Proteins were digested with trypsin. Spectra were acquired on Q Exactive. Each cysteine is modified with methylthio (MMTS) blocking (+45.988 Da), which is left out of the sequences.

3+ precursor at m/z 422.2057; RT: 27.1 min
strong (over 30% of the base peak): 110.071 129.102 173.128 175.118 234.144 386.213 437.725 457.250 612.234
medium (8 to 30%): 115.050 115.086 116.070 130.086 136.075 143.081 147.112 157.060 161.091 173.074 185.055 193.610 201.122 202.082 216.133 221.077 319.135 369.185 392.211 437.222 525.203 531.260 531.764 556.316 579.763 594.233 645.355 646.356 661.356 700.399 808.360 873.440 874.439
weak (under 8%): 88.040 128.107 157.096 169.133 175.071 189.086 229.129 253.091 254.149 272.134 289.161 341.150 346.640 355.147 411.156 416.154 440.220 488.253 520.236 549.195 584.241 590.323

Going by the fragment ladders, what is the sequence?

The precursor has m/z 422.2057 and charge 3+, which gives a neutral mass of 1263.595 Da.

y ions, from the C-terminus, starting at water plus a proton (19.018):
y1 175.118: +156.100 = R
y2 289.161: +114.043 = N
y3 386.213: +97.052 = P
y4 457.250: +71.037 = A
y5 556.316: +99.066 = V
Interval from the last y ion to the full peptide (MH+): 708.29 = a gap that this step does not resolve

b ions: N-terminus first, starting mass one proton (1.007):
b? 411.156: +410.149 = a gap that this step does not resolve
b? 525.203: +114.047 = N
b? 612.234: +87.031 = S
b? 808.360: +196.126 = possibly P + V (order not shown)

Given the precursor mass, the b ion at 612.234 and the y ion at 556.316 break bonds that are 97.06 apart: P

Result: [410.149 Da]NSPVAPNR, incomplete where a mass is shown.

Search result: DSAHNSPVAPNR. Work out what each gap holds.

- DSAH: calculated 410.155, observed 410.149
Whole peptide: calculated 1263.596 Da, measured 1263.595.

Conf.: 99%
Peak annotations: a1 (88.040); imm. H (110.071); a2 (175.071); y1 (175.118); b2-18 (185.055); y3(2+) (193.610); y4(2+) (229.129); y2-17 (272.134); y2 (289.161); b7(2+) (355.147); y3-17 (369.185); y3 (386.213); b4 (411.156); y4-17 (440.220); y4 (457.250); b5 (525.203); y5 (556.316); a6 (584.241); b6 (612.234); b8 (808.360)